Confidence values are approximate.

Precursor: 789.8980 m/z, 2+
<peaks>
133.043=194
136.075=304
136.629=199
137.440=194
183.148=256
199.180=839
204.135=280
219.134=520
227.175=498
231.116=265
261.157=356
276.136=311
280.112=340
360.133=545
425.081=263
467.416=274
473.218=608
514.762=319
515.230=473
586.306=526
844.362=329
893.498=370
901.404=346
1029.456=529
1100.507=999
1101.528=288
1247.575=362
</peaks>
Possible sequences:
#1 LC[+57.0215]QAIEEGAGAFLLS: 99%
Modifications: carbamidomethylation on C2 | Molecular formula: C69H111N17O23S | Theoretical neutral mass: 1577.7759 Da | Error: +3.5 ppm | Matched intensity: 46% | Backbone bonds with an ion: 7 of 14 | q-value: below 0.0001 | Source protein: Ubiquitin fusion degradation protein 4 (UFD4, P33202) | Organism: Saccharomyces cerevisiae | Precursor neutral mass: 1577.781 Da | Residues the ladder does not order: L1-A4, E6-G8, A9-G10, L14-S15
Labelled peaks:
<peaks>
133.043=194 <immonium C(cam)>
136.075=304 <unassigned>
136.629=199 <unassigned>
137.440=194 <unassigned>
183.148=256 <unassigned>
199.180=839 <unassigned>
204.135=280 <unassigned>
219.134=520 <y2>
227.175=498 <unassigned>
231.116=265 <unassigned>
261.157=356 <unassigned>
276.136=311 <int GAF>
280.112=340 <unassigned>
360.133=545 <int C[+57.0215]QA>
425.081=263 <unassigned>
467.416=274 <unassigned>
473.218=608 <b4>
514.762=319 <unassigned>
515.230=473 <unassigned>
586.306=526 <b5>
844.362=329 <unassigned>
893.498=370 <unassigned>
901.404=346 <b8>
1029.456=529 <b10>
1100.507=999 <b11>
1101.528=288 <unassigned>
1247.575=362 <b12>
</peaks>

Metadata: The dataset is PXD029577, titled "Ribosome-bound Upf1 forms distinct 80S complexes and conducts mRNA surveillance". Sample species: Saccharomyces cerevisiae. The sample: method: Orbitrap Fusion Lumos, C-terminal FLAG tag dataset. Protease for the digest: trypsin.